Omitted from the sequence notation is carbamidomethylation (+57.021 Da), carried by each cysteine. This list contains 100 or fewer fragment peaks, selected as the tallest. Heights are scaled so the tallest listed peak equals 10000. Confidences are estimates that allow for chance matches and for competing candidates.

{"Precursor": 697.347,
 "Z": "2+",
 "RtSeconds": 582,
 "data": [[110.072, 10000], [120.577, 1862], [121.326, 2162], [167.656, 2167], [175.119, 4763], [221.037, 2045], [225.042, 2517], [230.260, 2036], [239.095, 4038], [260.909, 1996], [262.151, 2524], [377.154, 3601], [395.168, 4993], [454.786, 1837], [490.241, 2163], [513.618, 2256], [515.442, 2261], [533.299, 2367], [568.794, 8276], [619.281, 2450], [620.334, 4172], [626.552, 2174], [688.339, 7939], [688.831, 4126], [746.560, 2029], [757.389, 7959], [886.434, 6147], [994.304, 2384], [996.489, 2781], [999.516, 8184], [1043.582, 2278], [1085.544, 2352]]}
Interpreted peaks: 110.072 [imm. H]; 175.119 [y1]; 262.151 [y2]; 377.154 [b3-H2O]; 395.168 [b3]; 490.241 [b4-H2O]; 533.299 [y5]; 568.794 [y10^2]; 619.281 [b5-H2O]; 620.334 [y6]; 688.339 [precursor-H2O^2]; 688.831 [precursor-NH3^2]; 757.389 [y7]; 886.434 [y8]; 999.516 [y9]
Rank 1: EQHLEHSSAISR
Assignment confidence: 0.99
Formula: C57H92N20O21
Explained intensity: 67%
Backbone bonds with an ion: 8 of 11
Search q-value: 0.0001
Order not shown by the fragments: E1-Q2, S8-I10

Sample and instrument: The protease used was trypsin. The data were collected using HCD fragmentation.